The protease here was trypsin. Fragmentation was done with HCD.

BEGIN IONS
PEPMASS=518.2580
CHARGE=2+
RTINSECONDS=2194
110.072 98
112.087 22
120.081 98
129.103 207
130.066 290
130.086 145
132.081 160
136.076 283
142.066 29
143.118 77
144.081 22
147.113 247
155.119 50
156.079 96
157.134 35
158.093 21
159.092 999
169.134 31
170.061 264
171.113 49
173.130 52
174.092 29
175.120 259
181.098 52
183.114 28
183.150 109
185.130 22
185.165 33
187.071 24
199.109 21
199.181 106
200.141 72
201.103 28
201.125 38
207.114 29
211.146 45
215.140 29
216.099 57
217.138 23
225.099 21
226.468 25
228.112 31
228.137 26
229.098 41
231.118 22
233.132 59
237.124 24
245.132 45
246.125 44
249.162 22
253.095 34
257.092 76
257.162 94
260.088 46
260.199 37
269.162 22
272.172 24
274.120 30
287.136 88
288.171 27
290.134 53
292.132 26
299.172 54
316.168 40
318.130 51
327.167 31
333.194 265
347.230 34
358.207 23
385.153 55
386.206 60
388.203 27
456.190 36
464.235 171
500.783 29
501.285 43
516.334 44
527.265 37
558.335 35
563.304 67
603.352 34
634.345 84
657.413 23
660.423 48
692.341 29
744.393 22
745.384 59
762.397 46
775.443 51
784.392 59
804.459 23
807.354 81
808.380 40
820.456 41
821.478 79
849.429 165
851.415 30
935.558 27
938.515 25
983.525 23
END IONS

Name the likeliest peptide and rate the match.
{"WSQAVMWK": "confident"}

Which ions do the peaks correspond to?
159.092  imm W
333.194  y2
147.113  y1
129.103  y1-H2O
464.235  y3
849.429  y7
130.086  y1-NH3
287.136  internal SQA
634.345  y5
563.304  y4
386.206  internal SQAV
385.153  b3-NH3
299.172  internal QAV
762.397  y6
246.125  a2
316.168  y2-NH3
456.190  b4-NH3
274.120  b2

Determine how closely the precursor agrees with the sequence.
Compared with the calculated m/z (518.2577), the error amounts to +0.7 ppm.

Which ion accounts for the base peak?
m/z 159.092 is due to imm W, that is, the immonium ion of tryptophan.

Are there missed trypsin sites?
No missed sites.